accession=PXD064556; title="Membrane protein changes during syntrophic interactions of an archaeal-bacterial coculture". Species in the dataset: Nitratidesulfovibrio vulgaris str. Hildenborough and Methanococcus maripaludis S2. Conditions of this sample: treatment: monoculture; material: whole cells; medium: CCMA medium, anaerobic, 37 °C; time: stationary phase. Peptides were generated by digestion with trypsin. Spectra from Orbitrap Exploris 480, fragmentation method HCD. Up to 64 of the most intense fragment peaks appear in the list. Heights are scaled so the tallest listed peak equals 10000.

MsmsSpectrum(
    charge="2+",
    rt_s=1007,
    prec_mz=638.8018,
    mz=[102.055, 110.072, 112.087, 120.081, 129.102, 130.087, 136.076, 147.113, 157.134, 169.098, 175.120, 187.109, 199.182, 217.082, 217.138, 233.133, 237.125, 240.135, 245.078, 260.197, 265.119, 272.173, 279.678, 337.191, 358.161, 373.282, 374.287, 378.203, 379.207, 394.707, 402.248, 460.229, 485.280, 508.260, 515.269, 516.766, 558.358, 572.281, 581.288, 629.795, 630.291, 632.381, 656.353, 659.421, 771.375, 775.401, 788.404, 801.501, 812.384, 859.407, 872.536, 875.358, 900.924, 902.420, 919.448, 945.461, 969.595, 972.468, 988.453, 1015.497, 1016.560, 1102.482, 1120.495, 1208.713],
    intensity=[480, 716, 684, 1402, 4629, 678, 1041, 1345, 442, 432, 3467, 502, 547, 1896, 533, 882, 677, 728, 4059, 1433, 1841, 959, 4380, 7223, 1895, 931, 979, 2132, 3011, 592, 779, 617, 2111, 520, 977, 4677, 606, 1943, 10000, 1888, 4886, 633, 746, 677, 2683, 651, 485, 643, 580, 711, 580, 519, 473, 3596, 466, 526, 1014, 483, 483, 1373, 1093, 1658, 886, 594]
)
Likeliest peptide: DELMDDRINR
Chance of being right: 0.99
Other contenders: none
Mods: none | Chemical formula: C50H85N17O20S | Theoretical neutral mass: 1275.5877 Da | Mass error: +1.0 ppm | Intensity explained: 58% | Cleavages seen: 9 of 9 | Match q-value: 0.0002 | From protein: Type II secretion system protein putative subunit 1 (MMP0040, Q6M177) | Location: 502-511
Assignments: 102.055 = immonium E | 112.087 = immonium R-NH3 | 175.120 = y1 | 217.082 = a2 | 245.078 = b2 | 337.191 = y5++ | 358.161 = b3 | 394.707 = y6++ | 402.248 = y3 | 460.229 = y7++ | 508.260 = y8-NH3++ | 516.766 = y8++ | 558.358 = y4 | 572.281 = y9-H2O++ | 581.288 = y9++ | 629.795 = parent-H2O++ | 630.291 = parent-NH3++ | 656.353 = y5-NH3 | 771.375 = y6-NH3 | 788.404 = y6 | 875.358 = b7 | 902.420 = y7-NH3 | 919.448 = y7 | 988.453 = b8 | 1015.497 = y8-NH3 | 1102.482 = b9